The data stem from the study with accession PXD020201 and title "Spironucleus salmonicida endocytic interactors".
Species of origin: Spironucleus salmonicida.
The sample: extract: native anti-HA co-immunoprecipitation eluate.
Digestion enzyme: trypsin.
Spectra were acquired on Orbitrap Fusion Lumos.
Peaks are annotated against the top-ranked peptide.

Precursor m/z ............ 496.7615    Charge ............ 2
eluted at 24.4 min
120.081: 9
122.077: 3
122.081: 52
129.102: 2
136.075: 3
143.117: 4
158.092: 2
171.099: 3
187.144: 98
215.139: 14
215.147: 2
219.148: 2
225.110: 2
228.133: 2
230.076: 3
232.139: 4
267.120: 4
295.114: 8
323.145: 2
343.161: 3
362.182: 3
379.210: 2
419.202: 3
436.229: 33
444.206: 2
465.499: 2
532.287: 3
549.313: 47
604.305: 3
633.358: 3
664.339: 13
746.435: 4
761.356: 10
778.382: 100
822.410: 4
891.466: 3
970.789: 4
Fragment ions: 120.08 -> Imm-F; 158.09 -> y1-NH3+; 187.14 -> a2+; 215.14 -> b2+; 228.13 -> internal IN; 230.08 -> internal ND; 232.14 -> y2+; 343.16 -> internal IND; 362.18 -> y3-NH3+; 379.21 -> y3+; 419.20 -> y4-NH3+; 436.23 -> y4+; 444.21 -> b4+; 532.29 -> y5-NH3+; 549.31 -> y5+; 664.34 -> y6+; 761.36 -> y7-NH3+; 778.38 -> y7+; 891.47 -> y8+
Top candidate: TINDLGFGR [near certain]
PTMs: none | Monoisotopic mass: 991.5087 Da | Precursor mass error: -0.2 ppm | Share of listed intensity explained: 77% | Protein's organism: Spironucleus salmonicida | Measured neutral mass: 991.508 Da | Residues the ladder does not order: G8-R9